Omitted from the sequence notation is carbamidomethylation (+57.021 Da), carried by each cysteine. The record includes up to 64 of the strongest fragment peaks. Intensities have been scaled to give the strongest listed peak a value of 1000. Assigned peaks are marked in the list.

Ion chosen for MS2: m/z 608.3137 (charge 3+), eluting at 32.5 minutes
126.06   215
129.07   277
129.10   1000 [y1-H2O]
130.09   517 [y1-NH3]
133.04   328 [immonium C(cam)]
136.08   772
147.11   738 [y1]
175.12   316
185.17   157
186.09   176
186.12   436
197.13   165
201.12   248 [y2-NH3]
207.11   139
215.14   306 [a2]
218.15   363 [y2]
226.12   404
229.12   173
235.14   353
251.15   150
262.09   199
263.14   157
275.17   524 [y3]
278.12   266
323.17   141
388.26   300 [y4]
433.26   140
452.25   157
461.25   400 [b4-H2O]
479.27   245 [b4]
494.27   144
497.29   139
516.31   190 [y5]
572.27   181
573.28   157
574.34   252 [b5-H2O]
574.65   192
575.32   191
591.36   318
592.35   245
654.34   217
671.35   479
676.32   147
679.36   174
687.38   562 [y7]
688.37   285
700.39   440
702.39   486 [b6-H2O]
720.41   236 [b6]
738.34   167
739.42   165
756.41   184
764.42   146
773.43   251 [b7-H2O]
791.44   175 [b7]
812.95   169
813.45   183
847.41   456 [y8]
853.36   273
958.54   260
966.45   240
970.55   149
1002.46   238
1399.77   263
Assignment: EIVHLQAGQCGNQIGAK
Confidence: 0.50
Runners-up: EIVHIQAGQCGNQIGAK (prob. 0.50)
I/L variants: identical fragment masses.
Neutral mass: 1821.919 Da

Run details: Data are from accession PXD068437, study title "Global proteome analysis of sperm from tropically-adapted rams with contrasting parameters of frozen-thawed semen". Organism of origin: Ovis aries. Label-free shotgun proteomics of sperm from tropically adapted hair rams classified as high or low semen freezability based on the loss of post-thaw motility. Each ram contributed two pooled sperm samples, from odd- and even-numbered collection days, each run in technical duplicate. The aim was to find proteins linked to sperm cryotolerance. Washed sperm lysed in urea buffer, acetone-precipitated, reduced with DTT, alkylated with iodoacetamide, trypsin digested, C18 desalted; nano-UHPLC C18 with 170 min gradient, Q Exactive Plus, positive-mode DDA top-20 HCD, technical duplicates. Sample details: strain: hair sheep. Peptides were generated by digestion with trypsin. Mass spectrometer: Q Exactive Plus.